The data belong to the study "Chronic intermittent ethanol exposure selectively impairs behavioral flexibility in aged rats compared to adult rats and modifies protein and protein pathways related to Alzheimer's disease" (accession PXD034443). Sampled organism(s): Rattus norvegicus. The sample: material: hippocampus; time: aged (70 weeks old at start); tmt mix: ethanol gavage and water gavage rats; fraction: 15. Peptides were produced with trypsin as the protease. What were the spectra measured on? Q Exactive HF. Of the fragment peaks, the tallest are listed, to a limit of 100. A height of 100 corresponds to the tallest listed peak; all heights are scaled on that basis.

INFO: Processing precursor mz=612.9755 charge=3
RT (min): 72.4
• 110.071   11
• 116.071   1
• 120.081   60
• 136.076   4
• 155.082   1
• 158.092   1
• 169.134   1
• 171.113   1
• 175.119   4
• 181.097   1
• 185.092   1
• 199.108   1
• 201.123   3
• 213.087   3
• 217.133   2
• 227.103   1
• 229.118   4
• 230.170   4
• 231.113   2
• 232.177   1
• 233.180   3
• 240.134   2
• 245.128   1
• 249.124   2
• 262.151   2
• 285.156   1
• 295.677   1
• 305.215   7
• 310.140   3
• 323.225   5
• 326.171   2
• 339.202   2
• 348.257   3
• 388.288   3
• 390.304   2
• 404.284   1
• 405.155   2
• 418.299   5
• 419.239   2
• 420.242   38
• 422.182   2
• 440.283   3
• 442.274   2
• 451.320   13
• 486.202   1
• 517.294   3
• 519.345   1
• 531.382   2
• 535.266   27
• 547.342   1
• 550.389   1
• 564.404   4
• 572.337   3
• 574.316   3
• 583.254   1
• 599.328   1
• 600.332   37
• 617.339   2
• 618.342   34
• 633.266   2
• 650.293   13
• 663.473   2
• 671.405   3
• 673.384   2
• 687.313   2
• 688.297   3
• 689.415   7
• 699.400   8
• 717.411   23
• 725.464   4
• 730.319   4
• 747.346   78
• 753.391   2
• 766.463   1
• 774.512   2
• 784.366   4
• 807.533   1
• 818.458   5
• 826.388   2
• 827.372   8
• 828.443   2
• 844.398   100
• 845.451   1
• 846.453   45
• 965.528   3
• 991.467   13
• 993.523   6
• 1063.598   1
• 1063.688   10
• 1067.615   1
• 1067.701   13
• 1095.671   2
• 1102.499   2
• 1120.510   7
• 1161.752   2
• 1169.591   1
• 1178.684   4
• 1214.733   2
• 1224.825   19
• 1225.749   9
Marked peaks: 175.119 -> y1, 262.151 -> y2, 422.182 -> y3, 535.266 -> y4, 650.293 -> y5, 747.346 -> y6, 844.398 -> y7, 991.467 -> y8, 1120.510 -> y9, 420.242 -> b1, 517.294 -> b2, 618.342 -> b3, 717.411 -> b4, 846.453 -> b5, 993.523 -> b6, 158.092 -> y1-NH3, 405.155 -> y3-NH3, 633.266 -> y5-NH3, 730.319 -> y6-NH3, 826.388 -> y7-H2O, 827.372 -> y7-NH3, 1102.499 -> y9-H2O, 600.332 -> b3-H2O, 699.400 -> b4-H2O, 828.443 -> b5-H2O, 689.415 -> a4, 818.458 -> a5, 965.528 -> a6, 171.113 -> int PT-CO, 181.097 -> int PT-H2O, 185.092 -> int PD-CO, 199.108 -> int PT, 201.123 -> int TV, 213.087 -> int PD, 217.133 -> int FP-CO, 229.118 -> int VE, 245.128 -> int FP, 310.140 -> int PPD, 326.171 -> int PDL, 486.202 -> int PDLC[Carbamidomethyl], 583.254 -> int PPDLC[Carbamidomethyl], 120.081 -> imm. F, 305.215 -> intact tag
Call: [TMTpro]-DPTVEFPPDLC[Carbamidomethyl]SR - very high, 99%
Chemical formula: C74[13C]7H126N18[15N]2O26S
Calculated monoisotopic mass: 1835.9048 Da
Intensity explained: 76%
Backbone bonds with an ion: 12 of 12
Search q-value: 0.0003
Order not shown by the fragments: none